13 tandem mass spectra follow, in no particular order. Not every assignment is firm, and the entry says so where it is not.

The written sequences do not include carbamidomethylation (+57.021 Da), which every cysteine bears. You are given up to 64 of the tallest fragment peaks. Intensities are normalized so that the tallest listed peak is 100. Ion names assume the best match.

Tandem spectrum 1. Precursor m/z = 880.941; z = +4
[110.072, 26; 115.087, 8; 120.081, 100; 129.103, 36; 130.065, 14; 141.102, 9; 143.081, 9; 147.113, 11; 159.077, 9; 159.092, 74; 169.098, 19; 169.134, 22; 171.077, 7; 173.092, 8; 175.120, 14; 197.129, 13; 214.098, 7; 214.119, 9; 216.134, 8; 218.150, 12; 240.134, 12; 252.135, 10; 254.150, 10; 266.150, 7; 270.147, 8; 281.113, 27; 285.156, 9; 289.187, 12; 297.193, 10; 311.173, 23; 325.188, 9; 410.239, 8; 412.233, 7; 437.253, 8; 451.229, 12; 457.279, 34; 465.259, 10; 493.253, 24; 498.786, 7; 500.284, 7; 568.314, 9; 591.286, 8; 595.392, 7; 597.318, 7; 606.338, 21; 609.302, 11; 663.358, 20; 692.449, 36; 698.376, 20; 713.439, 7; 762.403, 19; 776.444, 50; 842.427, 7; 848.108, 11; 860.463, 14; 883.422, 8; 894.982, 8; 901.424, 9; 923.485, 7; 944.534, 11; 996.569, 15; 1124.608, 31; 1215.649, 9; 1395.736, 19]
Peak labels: 147.113 y1, 218.150 y2, 289.187 y3, 457.279 y5, 713.439 y7, 996.569 y9, 498.786 y9^2+, 1395.736 y14, 698.376 y14^2+, 762.403 y16^2+, 860.463 y18^2+, 883.422 y27^3+, 143.081 b2, 214.119 b3, 285.156 b4, 493.253 b6, 606.338 b7, 663.358 b8, 776.444 b9, 437.253 b10^2+, 944.534 b11, 901.424 b19^2+, 129.103 y1-18, 568.314 y6-17, 894.982 y19-98^2+, 923.485 y20-98^2+, 1215.649 b14-18, 115.087 a2, 465.259 a6, 141.102 int(PA-28), 159.077 int(GT), 169.098 int(PA), 169.134 int(PV-28), 173.092 int(AT), 197.129 int(PV), 240.134 int(APA), 252.135 int(PAT-18), 254.150 int(PVG), 270.147 int(PAT), 311.173 int(PAAA), 325.188 int(PVGA), 412.233 int(PWK), 110.072 imm. H, 159.092 imm. W
Assignment: AAAAAHIGLPATSTWGTGS(+79.97)PVGAPASGSPWKQPAAAK (prob. 95%)

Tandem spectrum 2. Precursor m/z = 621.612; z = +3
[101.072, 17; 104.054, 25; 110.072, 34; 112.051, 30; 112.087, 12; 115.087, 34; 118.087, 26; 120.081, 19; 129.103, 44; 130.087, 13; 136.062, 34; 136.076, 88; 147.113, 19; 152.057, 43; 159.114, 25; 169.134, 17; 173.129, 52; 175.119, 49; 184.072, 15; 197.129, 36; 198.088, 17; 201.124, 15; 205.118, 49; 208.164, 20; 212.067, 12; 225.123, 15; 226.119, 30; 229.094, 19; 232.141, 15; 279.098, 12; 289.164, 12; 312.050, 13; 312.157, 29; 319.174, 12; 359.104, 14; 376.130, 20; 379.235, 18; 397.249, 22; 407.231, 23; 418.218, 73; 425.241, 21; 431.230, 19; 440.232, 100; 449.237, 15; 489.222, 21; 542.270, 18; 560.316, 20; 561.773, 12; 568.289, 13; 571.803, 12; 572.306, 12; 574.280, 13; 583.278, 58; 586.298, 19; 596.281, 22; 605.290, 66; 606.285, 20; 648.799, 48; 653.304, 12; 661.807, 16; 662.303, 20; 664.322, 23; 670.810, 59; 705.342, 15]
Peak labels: 175.119 y1, 232.141 y2, 319.174 y3, 489.222 y8^2+, 225.123 b2, 312.157 b3, 425.241 b4, 586.298 y6-98, 440.232 y8-98^2+, 561.773 y10-98^2+, 605.290 y11-98^2+, 670.810 y12-98^2+, 407.231 b4-18, 197.129 a2, 397.249 a4, 101.072 imm. Q, 104.054 imm. M, 110.072 imm. H, 112.087 imm. R-17
Assignment: (-17.03)-QLSLMSQDHRPTS(+79.97)SGR (prob. 70%); or (-17.03)-QLSLMSQDHRPT(+79.97)SSGR (prob. 20%); or (-17.03)-QLSLMSQDHRPTSS(+79.97)GR (prob. 5%)
The fragments leave the site open.

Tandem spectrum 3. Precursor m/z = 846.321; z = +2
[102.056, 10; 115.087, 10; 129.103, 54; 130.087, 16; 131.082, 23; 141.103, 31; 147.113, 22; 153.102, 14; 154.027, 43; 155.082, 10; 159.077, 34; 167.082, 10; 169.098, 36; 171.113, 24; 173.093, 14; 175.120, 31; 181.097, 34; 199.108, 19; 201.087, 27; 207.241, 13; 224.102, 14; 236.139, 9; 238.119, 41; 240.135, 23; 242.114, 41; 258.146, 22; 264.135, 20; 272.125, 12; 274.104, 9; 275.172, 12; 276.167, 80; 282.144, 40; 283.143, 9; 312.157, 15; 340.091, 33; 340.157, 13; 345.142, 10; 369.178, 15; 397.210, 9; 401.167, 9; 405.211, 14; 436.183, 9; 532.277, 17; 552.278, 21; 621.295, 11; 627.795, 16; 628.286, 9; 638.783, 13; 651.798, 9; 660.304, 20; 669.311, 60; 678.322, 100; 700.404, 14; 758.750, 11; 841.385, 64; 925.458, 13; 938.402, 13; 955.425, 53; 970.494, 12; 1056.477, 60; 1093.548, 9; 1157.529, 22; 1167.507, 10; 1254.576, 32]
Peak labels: 175.120 y1, 276.167 y2, 405.211 y3, 552.278 y4, 159.077 b2, 340.091 b3, 621.295 y5-98, 678.322 y6-98, 841.385 y7-98, 955.425 y8-98, 1056.477 y9-98, 1157.529 y10-98, 1254.576 y11-98, 627.795 y11-98^2+, 242.114 b3-98, 131.082 a2, 171.113 int(PT-28), 181.097 int(PT-18), 199.108 int(PT), 436.183 int(TNYG), 102.056 imm. E
Assignment: SAT(+79.97)PTTNYGS(+79.97)FETR (prob. 90%); or S(+79.97)ATPTTNYGS(+79.97)FETR (prob. 10%)
The fragments leave the site open.

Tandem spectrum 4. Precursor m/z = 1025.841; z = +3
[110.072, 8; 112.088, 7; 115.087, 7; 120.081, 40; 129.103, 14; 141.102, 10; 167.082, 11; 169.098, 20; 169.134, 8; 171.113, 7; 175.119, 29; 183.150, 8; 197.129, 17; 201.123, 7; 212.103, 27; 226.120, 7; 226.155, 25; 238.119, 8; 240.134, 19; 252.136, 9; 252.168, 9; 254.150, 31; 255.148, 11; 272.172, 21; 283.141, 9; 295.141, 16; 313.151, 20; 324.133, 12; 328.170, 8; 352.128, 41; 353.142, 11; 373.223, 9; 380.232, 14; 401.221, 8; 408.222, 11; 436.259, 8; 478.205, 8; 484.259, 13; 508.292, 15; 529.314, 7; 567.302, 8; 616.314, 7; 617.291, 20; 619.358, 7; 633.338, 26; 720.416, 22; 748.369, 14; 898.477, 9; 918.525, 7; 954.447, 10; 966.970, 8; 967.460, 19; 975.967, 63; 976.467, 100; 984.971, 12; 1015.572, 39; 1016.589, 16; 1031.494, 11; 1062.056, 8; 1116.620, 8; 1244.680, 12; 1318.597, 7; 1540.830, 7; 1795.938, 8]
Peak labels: 175.119 y1, 720.416 y6, 918.525 y8, 1015.572 y9, 508.292 y9^2+, 1116.620 y10, 1244.680 y12, 1540.830 y16, 1795.938 y19, 898.477 y19^2+, 1062.056 y22^2+, 352.128 b3, 255.148 y4-17^2+, 254.150 b3-98, 401.221 b4-98, 616.314 b6-98, 324.133 a3, 226.120 int(AGP), 240.134 int(PAA), 283.141 int(NPA), 295.141 int(TNP-18), 313.151 int(TNP), 328.170 int(PVM), 436.259 int(PAAPV), 567.302 int(PAAPVM), 110.072 imm. H, 112.088 imm. R-17, 120.081 imm. F
Assignment: S(+79.97)AIFTNPAAPVMPSAGPAAGATPPTPPTHIR (prob. 90%)

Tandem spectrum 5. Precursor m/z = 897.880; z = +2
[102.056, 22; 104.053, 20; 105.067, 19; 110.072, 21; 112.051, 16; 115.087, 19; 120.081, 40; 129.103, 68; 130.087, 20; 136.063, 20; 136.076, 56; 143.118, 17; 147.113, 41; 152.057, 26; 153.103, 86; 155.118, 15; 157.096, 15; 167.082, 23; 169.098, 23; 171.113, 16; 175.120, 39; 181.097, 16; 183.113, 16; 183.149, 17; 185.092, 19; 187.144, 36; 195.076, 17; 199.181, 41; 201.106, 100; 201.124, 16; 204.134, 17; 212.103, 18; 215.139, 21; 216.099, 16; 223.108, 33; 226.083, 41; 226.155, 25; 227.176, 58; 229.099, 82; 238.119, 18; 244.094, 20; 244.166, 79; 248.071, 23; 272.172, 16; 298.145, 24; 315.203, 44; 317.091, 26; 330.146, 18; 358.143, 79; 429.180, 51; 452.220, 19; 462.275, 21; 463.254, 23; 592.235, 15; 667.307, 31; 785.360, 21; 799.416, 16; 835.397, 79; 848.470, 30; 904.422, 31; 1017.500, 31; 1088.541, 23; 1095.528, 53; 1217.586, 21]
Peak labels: 147.113 y1, 315.203 y3, 462.275 y4, 248.071 b2, 129.103 y1-18, 130.087 y1-17, 201.124 y2-17, 317.091 b3-18, 102.056 imm. E, 120.081 imm. F, 136.076 imm. Y
Assignment: SCSLDS(+79.97)PTLYEFPAK (prob. 45%); or SCS(+79.97)LDSPTLYEFPAK (prob. 30%); or SCSLDSPTLY(+79.97)EFPAK (prob. 5%); or S(+79.97)CSLDSPTLYEFPAK (prob. 5%)
The fragments leave the site open.

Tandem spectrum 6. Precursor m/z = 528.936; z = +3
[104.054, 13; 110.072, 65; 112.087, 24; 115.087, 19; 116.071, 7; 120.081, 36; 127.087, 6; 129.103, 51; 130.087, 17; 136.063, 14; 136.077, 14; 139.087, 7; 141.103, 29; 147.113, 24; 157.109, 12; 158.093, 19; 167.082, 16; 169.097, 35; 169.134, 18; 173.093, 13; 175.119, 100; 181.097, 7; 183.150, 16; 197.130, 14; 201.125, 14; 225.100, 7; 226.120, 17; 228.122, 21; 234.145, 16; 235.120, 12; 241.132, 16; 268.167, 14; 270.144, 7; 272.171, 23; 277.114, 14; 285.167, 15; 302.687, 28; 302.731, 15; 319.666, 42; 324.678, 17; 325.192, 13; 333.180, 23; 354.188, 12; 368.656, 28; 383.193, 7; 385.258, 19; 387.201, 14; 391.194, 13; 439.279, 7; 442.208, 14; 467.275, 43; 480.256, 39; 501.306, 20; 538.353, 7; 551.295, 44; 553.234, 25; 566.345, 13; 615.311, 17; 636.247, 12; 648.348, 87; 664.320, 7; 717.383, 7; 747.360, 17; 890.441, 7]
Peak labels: 175.119 y1, 480.256 y4, 551.295 y5, 648.348 y6, 324.678 y6^2+, 285.167 b2, 664.320 b5, 157.109 y1-18, 158.093 y1-17, 354.188 b3-98, 467.275 b4-98, 566.345 b5-98, 747.360 b6-18, 270.144 int(ATP), 112.087 imm. R-17, 120.081 imm. F
Assignment: RQS(+79.97)IVTATPAFGTR (prob. 99%)

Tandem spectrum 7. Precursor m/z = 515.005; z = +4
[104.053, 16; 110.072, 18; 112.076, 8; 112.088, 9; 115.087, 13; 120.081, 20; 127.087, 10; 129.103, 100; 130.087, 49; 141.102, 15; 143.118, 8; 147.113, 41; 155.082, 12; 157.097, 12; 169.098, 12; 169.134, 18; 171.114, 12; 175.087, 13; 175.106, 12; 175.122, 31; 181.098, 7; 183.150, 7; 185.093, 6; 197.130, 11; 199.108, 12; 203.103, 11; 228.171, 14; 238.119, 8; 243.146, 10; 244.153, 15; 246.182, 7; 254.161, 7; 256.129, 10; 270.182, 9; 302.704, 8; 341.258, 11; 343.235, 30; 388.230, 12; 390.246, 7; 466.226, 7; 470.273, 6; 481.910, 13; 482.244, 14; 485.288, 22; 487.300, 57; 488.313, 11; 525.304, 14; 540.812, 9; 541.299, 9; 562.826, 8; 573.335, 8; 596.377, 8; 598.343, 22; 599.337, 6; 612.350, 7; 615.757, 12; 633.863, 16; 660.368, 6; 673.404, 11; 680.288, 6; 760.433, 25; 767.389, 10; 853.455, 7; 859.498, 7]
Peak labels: 175.122 y1, 390.246 y3, 487.300 y4, 244.153 y4^2+, 673.404 y6, 760.433 y7, 859.498 y8, 203.103 b2, 470.273 y4-17, 185.093 b2-18, 175.106 a2, 104.053 imm. M, 112.088 imm. R-17, 120.081 imm. F
Assignment: TTFRPAS(+79.97)PEMVSSVPSKR (prob. 90%)

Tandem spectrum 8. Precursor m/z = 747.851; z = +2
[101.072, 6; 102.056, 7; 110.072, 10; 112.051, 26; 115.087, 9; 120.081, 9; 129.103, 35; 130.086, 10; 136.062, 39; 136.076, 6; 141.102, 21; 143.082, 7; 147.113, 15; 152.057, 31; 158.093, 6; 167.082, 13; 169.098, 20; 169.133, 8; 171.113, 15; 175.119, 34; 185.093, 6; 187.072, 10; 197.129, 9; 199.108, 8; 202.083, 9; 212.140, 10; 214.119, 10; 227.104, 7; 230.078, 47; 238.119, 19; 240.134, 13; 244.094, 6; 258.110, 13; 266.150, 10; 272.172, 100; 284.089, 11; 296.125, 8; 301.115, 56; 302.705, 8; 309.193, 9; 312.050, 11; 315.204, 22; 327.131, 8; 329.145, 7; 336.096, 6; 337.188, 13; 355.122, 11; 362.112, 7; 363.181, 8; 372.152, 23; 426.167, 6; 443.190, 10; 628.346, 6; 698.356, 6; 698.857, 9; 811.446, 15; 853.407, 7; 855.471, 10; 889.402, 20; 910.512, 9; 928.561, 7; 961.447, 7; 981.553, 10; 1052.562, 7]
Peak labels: 175.119 y1, 272.172 y2, 230.078 b2, 301.115 b3, 372.152 b4, 443.190 b5, 158.093 y1-17, 628.346 y6-98, 855.471 y8-98, 284.089 b3-17, 355.122 b4-17, 426.167 b5-17, 853.407 b9-17, 202.083 a2, 698.857 precursor-98^2+, 214.119 int(AAA), 258.110 int(DAA), 329.145 int(DAAA)
Assignment: NDAAAVNLTATT(+79.97)PR (prob. 80%); or NDAAAVNLT(+79.97)ATTPR (prob. 10%); or NDAAAVNLTAT(+79.97)TPR (prob. 10%)
The fragments leave the site open.

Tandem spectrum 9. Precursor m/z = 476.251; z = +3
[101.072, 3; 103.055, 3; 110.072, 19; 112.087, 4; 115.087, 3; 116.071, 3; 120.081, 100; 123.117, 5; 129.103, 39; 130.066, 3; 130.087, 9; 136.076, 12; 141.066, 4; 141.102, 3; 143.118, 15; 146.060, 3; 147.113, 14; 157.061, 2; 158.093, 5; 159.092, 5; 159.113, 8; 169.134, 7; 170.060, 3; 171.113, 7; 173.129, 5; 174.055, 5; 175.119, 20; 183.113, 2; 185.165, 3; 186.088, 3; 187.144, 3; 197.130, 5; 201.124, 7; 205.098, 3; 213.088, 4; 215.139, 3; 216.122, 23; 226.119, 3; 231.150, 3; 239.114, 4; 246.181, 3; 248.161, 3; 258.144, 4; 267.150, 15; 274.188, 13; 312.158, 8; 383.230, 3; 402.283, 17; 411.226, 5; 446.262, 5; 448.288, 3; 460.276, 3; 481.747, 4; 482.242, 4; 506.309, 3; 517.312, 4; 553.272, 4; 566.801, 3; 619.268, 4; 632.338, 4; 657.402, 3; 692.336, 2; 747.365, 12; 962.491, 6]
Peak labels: 147.113 y1, 402.283 y3, 517.312 y4, 632.338 y5, 747.365 y6, 962.491 y8, 481.747 y8^2+, 566.801 y10^2+, 129.103 y1-18, 130.087 y1-17, 267.150 a2, 258.144 int(GLS), 112.087 imm. R-17, 120.081 imm. F
Assignment: FFGLSKDDDVRK (prob. 99%)

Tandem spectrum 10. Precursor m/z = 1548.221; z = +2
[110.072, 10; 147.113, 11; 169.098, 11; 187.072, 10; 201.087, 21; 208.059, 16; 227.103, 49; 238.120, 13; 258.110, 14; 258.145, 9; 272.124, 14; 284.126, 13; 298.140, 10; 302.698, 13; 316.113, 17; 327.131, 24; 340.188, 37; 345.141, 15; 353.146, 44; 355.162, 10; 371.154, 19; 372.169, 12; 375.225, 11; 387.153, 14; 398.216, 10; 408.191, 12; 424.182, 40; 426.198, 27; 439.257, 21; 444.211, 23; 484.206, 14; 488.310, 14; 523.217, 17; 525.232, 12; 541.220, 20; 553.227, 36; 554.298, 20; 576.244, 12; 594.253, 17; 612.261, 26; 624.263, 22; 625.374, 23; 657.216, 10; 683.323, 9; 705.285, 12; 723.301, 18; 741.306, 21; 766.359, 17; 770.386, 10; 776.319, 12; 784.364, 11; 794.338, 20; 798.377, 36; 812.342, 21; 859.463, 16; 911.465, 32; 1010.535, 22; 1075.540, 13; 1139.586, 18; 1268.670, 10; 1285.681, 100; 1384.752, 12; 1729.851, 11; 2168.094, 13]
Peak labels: 147.113 y1, 375.225 y3, 488.310 y4, 625.374 y5, 859.463 y7, 1075.540 y9, 1285.681 y11, 1384.752 y12, 1729.851 y15, 2168.094 y19, 657.216 b6, 258.145 y2-18, 1268.670 y11-17, 258.110 b3-98, 345.141 b4-98, 444.211 b5-98, 272.124 int(AEA), 298.140 int(EAP), 316.113 int(DAE), 340.188 int(PEI), 372.169 int(SFH), 387.153 int(DAEA), 439.257 int(PEIV), 683.323 int(PEIVDE), 110.072 imm. H
Assignment: S(+79.97)TSSVDAEAPEIVDETVPLSESFHIVEK (prob. 65%); or STSS(+79.97)VDAEAPEIVDETVPLSESFHIVEK (prob. 20%); or STS(+79.97)SVDAEAPEIVDETVPLSESFHIVEK (prob. 10%)
The fragments leave the site open.

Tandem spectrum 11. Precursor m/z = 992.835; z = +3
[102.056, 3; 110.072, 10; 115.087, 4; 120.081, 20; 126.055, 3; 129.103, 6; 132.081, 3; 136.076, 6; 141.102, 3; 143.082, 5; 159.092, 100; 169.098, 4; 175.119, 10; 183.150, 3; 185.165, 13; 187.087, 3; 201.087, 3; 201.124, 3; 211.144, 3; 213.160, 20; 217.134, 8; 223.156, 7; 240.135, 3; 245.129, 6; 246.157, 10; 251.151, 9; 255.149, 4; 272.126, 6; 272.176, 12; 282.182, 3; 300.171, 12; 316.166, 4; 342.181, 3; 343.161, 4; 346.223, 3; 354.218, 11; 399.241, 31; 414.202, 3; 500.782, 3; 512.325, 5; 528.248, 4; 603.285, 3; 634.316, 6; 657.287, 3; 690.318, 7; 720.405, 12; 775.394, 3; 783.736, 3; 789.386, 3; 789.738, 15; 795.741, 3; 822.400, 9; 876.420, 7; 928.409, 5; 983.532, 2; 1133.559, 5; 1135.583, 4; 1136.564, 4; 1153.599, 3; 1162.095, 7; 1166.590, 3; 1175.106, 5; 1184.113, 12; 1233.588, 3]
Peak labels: 175.119 y1, 634.316 y6, 500.782 y9^2+, 720.405 y14^2+, 213.160 b2, 399.241 b3, 512.325 b4, 983.532 y9-17, 1135.583 y22-98^2+, 1184.113 y23-98^2+, 185.165 a2, 115.087 int(AA-28), 143.082 int(AA), 183.150 int(LP-28), 211.144 int(LP), 217.134 int(PF-28), 245.129 int(PF), 272.176 int(LW-28), 300.171 int(LW), 342.181 int(PPF), 528.248 int(PPFGE), 657.287 int(PPFGEE), 102.056 imm. E, 120.081 imm. F, 159.092 imm. W
Assignment: VLWLPPFGEETTS(+79.97)PVAATPIRPSTSSR (prob. 70%); or VLWLPPFGEETT(+79.97)SPVAATPIRPSTSSR (prob. 10%); or VLWLPPFGEET(+79.97)TSPVAATPIRPSTSSR (prob. 5%)
The fragments leave the site open.

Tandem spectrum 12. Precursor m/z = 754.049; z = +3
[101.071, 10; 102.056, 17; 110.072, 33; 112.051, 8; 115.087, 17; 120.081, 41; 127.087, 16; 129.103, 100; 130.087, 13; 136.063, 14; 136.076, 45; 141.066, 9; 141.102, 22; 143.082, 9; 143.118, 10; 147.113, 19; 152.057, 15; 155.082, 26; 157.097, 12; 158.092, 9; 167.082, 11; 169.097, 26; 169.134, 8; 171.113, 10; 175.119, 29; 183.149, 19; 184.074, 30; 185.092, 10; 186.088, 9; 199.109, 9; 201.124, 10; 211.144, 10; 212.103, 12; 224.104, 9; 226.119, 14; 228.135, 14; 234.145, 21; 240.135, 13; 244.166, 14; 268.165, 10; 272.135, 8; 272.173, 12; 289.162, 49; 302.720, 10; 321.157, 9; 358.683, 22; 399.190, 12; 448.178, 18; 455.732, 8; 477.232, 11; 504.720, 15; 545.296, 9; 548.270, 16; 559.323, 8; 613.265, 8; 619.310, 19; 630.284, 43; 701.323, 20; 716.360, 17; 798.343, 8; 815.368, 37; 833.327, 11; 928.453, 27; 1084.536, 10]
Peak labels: 175.119 y1, 289.162 y2, 630.284 y5, 701.323 y6, 815.368 y7, 928.453 y8, 1084.536 y10, 158.092 y1-17, 272.135 y2-17, 613.265 y5-17, 798.343 y7-17, 228.135 int(AGV), 268.165 int(PLG), 101.071 imm. Q, 102.056 imm. E
Assignment: TS(+79.97)SQKLPLGLAGVLNAPEDNR (prob. 30%); or TSS(+79.97)QKLPLGLAGVLNAPEDNR (prob. 30%); or T(+79.97)SSQKLPLGLAGVLNAPEDNR (prob. 30%)
The fragments leave the site open.

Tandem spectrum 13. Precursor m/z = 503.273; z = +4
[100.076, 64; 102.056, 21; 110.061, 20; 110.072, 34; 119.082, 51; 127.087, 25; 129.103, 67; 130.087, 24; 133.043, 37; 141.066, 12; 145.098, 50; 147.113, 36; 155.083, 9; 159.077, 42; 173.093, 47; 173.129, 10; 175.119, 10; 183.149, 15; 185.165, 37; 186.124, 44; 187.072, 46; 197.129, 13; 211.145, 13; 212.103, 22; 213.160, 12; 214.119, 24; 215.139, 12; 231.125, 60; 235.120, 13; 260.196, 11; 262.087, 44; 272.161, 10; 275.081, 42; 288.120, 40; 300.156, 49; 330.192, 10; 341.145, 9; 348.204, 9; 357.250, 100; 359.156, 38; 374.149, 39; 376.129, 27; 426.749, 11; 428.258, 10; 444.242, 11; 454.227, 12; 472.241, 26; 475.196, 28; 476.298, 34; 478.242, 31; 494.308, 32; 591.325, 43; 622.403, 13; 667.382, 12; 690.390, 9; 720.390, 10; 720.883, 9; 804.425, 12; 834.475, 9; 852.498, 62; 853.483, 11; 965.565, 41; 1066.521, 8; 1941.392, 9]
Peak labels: 147.113 y1, 260.196 y2, 357.250 y3, 494.308 y4, 622.403 y5, 852.498 y7, 426.749 y7^2+, 965.565 y8, 720.390 y12^2+, 173.093 b2, 359.156 b4, 472.241 b5, 129.103 y1-18, 130.087 y1-17, 476.298 y4-18, 834.475 y7-18, 155.083 b2-18, 212.103 b3-18, 341.145 b4-18, 454.227 b5-18, 145.098 a2, 444.242 a5, 288.120 int(TGE), 300.156 int(GEI), 348.204 int(HPL), 374.149 int(CNV), 376.129 int(TCN), 475.196 int(VTCN), 102.056 imm. E, 110.072 imm. H, 133.043 imm. C(cam)
Assignment: ATGEIVTCNVITEKHPLK (prob. 99%)

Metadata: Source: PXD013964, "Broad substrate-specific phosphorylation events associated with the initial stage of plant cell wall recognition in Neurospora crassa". Source species: Neurospora crassa. The enzyme used for digestion was trypsin. Instrument of acquisition: Q Exactive.